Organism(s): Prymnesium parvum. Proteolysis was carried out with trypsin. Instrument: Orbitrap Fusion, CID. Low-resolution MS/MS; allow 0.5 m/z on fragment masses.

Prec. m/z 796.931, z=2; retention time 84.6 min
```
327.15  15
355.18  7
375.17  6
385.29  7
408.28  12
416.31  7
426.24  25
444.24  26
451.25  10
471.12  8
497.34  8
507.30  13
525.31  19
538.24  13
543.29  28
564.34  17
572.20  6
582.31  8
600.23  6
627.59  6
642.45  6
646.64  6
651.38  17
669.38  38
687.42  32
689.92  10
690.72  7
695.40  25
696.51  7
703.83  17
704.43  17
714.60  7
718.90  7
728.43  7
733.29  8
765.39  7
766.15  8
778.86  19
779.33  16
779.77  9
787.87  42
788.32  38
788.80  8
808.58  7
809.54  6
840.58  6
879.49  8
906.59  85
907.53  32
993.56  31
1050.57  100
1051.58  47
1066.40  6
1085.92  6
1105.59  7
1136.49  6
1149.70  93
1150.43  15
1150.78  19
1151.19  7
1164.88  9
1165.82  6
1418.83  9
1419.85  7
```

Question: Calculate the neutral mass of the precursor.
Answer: Neutral mass = 2 × (m/z − 1.00728) = 1591.847 Da.

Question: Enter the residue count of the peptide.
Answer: Number of residues: 16.

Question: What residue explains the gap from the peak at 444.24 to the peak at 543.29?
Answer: Here the gap is 99.05, a match for valine (V) with its residue mass of 99.07.

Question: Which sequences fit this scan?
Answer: {"GVSTVVGSPGTLSYLR": "high"}

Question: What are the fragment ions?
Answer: [(1050.57, "y_10"), (1149.70, "y_11"), (906.59, "y_8"), (1051.58, "y_10 M+1"), (787.87, "precursor-H2O 2+"), (669.38, "b_8-H2O"), (907.53, "y_8 M+1"), (687.42, "b_8"), (993.56, "y_9"), (543.29, "b_6"), (444.24, "b_5"), (426.24, "b_5-H2O"), (525.31, "b_6-H2O"), (651.38, "y_5"), (327.15, "b_4-H2O"), (538.24, "y_4"), (451.25, "y_3"), (1418.83, "b_15"), (497.34, "y_9 2+"), (582.31, "b_7-H2O"), (416.31, "a_5"), (718.90, "y_14 2+"), (600.23, "b_7")]

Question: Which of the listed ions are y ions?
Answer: y3, y4, y5, y8, y9, y10, y11 and y14.

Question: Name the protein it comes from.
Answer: Uncharacterized protein (AB1Y20_004437, A0AB34IWB6), residues 597 to 612.

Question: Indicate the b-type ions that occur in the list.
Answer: b5, b6, b7, b8 and b15.